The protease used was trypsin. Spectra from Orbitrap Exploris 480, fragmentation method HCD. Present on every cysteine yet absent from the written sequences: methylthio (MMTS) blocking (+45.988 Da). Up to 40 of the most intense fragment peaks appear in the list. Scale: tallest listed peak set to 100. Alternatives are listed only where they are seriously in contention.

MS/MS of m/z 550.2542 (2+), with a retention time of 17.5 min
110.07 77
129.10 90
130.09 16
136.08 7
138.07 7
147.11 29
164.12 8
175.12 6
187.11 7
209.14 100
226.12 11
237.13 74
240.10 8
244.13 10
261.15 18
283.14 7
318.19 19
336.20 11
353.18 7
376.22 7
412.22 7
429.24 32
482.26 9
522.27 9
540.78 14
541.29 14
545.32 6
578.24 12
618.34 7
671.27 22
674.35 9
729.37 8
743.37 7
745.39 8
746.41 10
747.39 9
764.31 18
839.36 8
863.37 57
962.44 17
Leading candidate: HVVGECPANK
Match confidence: 0.99
Other contenders: -
Modifications: only the fixed ones
Elemental formula: C45H74N14O14S2
Mass error: -1.1 ppm
Explained intensity: 79%
Cleavages seen: 7 of 9
Observed mass: 1098.494 Da
Fragment matches:
110.07 77 immonium H
129.10 90 y1-H2O
130.09 16 y1-NH3
136.08 7 unknown
138.07 7 unknown
147.11 29 y1
164.12 8 unknown
175.12 6 unknown
187.11 7 unknown
209.14 100 a2
226.12 11 unknown
237.13 74 b2
240.10 8 unknown
244.13 10 y2-NH3
261.15 18 y2
283.14 7 internal PAN
318.19 19 b3-H2O
336.20 11 b3
353.18 7 unknown
376.22 7 unknown
412.22 7 y4-NH3
429.24 32 y4
482.26 9 unknown
522.27 9 b5
540.78 14 unknown
541.29 14 unknown
545.32 6 unknown
578.24 12 y5
618.34 7 unknown
671.27 22 b6
674.35 9 unknown
729.37 8 unknown
743.37 7 unknown
745.39 8 unknown
746.41 10 unknown
747.39 9 unknown
764.31 18 y7
839.36 8 b8
863.37 57 y8
962.44 17 y9